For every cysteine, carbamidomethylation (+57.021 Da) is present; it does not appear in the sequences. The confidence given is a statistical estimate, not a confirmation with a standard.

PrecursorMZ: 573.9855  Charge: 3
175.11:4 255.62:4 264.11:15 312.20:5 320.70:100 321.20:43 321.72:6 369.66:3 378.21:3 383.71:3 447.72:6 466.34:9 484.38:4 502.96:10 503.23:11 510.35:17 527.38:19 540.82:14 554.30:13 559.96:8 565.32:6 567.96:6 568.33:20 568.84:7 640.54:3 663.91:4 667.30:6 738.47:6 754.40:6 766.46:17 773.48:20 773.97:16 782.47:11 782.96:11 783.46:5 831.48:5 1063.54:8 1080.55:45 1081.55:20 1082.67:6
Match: RMHELVQADLPVRR
How sure: 0.99
Alternative assignments: none
Modifications: none
Elemental formula: C73H126N26O20S
Neutral mass: 1718.935 Da
Peak labels:
ion	m/z
y5(2+)	320.70
b9	1080.55
b13(2+) or y13-H2O(2+)	773.48
b9+i	1081.55
p-H2O(3+)	568.33
y4	527.38
b6	766.46
y4(2+)	264.11
b9(2+)	540.82
b4	554.30
y13(2+)	782.47
b9-NH3	1063.54
b5	667.30
b7(2+)	447.72
y1	175.11
y5	640.54
y6(2+)	378.21

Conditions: Derived from Acidithiobacillus caldus. Sample conditions: material: planktonic cells. The proteins underwent trypsin digestion. The peptides were measured on LTQ Orbitrap Elite. The fragment scans are low resolution (about ±0.5 m/z).